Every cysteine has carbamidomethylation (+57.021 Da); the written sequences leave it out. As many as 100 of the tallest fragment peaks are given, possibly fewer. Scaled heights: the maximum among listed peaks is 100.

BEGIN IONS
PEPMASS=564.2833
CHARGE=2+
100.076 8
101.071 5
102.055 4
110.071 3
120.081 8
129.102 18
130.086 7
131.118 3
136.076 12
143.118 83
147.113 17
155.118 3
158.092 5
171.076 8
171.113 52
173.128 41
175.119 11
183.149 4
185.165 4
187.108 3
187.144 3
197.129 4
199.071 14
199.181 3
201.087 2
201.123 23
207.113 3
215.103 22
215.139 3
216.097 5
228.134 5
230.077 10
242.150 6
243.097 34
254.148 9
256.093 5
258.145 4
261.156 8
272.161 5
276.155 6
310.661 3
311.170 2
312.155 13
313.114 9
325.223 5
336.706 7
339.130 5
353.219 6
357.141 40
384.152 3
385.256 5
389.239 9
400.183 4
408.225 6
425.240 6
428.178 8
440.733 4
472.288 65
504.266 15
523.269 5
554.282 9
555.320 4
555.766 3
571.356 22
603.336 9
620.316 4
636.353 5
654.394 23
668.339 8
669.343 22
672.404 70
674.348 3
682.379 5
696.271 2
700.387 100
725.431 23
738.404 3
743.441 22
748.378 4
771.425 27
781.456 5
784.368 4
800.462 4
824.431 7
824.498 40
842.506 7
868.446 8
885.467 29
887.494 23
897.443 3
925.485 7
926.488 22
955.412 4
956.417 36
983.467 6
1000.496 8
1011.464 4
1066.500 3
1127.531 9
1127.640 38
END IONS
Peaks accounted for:
ion	m/z
y1 +K	147.11
y2 +E	276.16
y3 +L	389.24
y4 +D	504.27
y5 +V	603.34
y6 +P	700.39
y7 +A	771.43
y8 +N	885.47
y9 +D	1000.50
b2 +[Delta:H(2)C(2)]-TD	243.10
b3 +N	357.14
b4 +A	428.18
y1-H2O	129.10
y1-NH3	130.09
y2-H2O	258.15
y6-H2O	682.38
y8-NH3	868.45
y9-NH3	983.47
b3-H2O	339.13
a1	100.08
a2	215.10
a4	400.18
precursor-NH3^2+	555.77
int. PVD	312.16
int. PVDL	425.24
int. PVDLE	554.28
Imm-E	102.06
Possible sequences: {"[Delta:H(2)C(2)]-TDNAPVDLEK": "85%"}
Modified residues: an acetaldehyde adduct on the N-terminus | Error: +1.3 ppm | Intensity explained: 32% | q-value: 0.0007 | Measured neutral mass: 1126.552 Da | Stretches of unproven order: none

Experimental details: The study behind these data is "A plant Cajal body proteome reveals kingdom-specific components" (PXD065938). Sample source (organism): Nicotiana benthamiana. The sample: material: leaf nuclear fractions and isolated Cajal bodies; extract: fluorescence-activated sorted nuclei and particles, crosslink reversed; method: label-free, Orbitrap Exploris 480, top20 HCD; pooled peak list. Cleavage enzyme: trypsin. Fragment m/z values are singly charged equivalents where a charge could be assigned, and as recorded otherwise.